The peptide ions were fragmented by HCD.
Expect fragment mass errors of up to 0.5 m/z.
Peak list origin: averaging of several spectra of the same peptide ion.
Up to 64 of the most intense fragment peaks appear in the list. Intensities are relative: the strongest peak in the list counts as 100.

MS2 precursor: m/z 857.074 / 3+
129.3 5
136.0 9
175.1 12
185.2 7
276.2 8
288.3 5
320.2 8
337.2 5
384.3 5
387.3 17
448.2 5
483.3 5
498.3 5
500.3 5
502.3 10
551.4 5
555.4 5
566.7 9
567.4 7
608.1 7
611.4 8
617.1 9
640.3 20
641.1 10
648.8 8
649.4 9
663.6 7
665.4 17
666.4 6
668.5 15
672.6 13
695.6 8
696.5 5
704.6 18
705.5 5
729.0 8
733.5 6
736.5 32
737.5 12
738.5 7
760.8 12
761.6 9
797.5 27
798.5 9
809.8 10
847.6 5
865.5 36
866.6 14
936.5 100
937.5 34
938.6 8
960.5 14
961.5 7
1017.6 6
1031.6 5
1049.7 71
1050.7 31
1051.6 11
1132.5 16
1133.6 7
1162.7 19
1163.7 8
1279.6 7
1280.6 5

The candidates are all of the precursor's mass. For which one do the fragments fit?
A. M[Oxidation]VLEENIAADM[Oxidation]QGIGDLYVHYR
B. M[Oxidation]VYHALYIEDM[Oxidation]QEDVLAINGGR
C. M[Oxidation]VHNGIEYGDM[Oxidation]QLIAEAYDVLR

(C)

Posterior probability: 99%
Marked peaks: {"y1 +R": 175.1, "y2 +L": 288.3, "y3 +V": 387.3, "y4 +D": 502.3, "y5 +Y": 665.4, "y6 +A": 736.5, "y7 +E": 865.5, "y8 +A": 936.5, "y9 +I": 1049.7, "y10 +L": 1162.7, "b3 +M[Oxidation]VH": 384.3, "b4 +N": 498.3, "b5 +G": 555.4, "b6 +I": 668.5, "b7 +E": 797.5, "b8 +Y": 960.5, "b9 +G": 1017.6, "b10 +D": 1132.5, "b11 +M[Oxidation]": 1279.6, "b11^2": 640.3, "b12^2 +Q": 704.6, "b13^2 +L": 760.8, "y7-H2O": 847.6, "y9-H2O": 1031.6, "Y immonium": 136.0, "y5 13C": 666.4, "y6 13C": 737.5, "b7 13C": 798.5, "y7 13C": 866.6, "y8 13C": 937.5, "b8 13C": 961.5, "y9 13C": 1050.7, "b10 13C": 1133.6, "y10 13C": 1163.7, "b11 13C": 1280.6}